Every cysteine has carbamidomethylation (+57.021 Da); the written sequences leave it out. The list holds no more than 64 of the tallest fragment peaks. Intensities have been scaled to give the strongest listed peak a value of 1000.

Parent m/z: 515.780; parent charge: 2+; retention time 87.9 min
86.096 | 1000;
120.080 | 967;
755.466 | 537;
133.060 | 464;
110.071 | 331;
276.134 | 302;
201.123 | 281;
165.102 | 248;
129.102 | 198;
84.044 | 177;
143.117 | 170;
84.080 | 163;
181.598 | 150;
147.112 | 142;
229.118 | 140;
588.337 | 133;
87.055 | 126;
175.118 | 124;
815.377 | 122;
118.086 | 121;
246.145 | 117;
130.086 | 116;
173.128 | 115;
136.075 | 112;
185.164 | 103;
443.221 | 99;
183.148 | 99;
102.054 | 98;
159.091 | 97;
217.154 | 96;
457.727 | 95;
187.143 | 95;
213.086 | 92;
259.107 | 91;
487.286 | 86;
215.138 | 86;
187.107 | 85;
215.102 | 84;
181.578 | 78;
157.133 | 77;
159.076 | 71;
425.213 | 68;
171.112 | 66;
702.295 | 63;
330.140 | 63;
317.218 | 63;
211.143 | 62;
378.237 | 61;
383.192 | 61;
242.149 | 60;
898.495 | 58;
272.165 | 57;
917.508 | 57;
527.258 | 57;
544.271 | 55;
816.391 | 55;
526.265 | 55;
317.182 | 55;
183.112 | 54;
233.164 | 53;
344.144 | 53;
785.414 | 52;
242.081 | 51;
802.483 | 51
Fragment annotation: y1 133.060; y2 246.145; y3 317.182; y5 487.286; y6 588.337; b4 330.140; b5 443.221; b6 544.271; b9 785.414; b10 898.495; y2-NH3 229.118; b5-H2O 425.213; b6-H2O 526.265; a2 87.055; int. GLA 242.149; L/I immonium 86.096
Peptide candidates:
1. GGNTLTGLALN - firm, 99%
Molecular formula: C43H75N13O16; Monoisotopic mass: 1029.5455 Da; Explained intensity: 29%; Cleavages seen: 6 of 10; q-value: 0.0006; Protein's organism: Homo sapiens; Measured neutral mass: 1029.545 Da; Stretches of unproven order: G1-T4, G7-L8

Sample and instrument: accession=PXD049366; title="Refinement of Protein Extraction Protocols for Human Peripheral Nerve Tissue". The biological material was derived from Homo sapiens. Sample conditions: material: sural nerve tissue, fresh frozen; extract: RIPA buffer then 8 M urea, Bullet Blender; dose: 4700 µg tissue. Protease for the digest: trypsin. Instrument and fragmentation method: Orbitrap Eclipse, HCD.